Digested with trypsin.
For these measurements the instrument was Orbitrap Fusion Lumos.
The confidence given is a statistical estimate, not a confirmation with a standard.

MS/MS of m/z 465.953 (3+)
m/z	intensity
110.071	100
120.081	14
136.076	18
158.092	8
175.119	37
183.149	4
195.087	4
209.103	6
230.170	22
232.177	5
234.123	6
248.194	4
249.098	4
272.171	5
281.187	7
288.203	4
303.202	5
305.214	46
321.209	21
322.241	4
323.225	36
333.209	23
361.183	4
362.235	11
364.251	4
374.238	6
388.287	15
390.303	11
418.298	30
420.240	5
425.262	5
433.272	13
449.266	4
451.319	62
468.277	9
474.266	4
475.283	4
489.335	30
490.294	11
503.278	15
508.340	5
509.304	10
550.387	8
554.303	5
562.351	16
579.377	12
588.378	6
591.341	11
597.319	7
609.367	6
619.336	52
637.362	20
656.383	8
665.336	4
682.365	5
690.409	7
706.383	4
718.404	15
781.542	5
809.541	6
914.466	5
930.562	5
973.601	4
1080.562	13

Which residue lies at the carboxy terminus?
Residue: lysine (K).

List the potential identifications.
[TMTpro]-QGEVVQK[TMTpro]
Estimated probability: 98%

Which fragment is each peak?
451.32,y(1) +K[TMTpro]
579.38,y(2) +Q
433.27,b(1) +[TMTpro]-Q
490.29,b(2) +G
619.34,b(3) +E
718.40,b(4) +V
562.35,y(2)-NH3
591.34,a(3)
690.41,a(4)
305.21,cleaved tag

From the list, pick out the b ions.
b1, b2, b3 and b4.

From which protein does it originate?
Negative elongation factor B (Nelfb, Q8C4Y3), residues 197 to 203.

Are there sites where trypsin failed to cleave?
Zero.

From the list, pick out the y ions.
y1 and y2.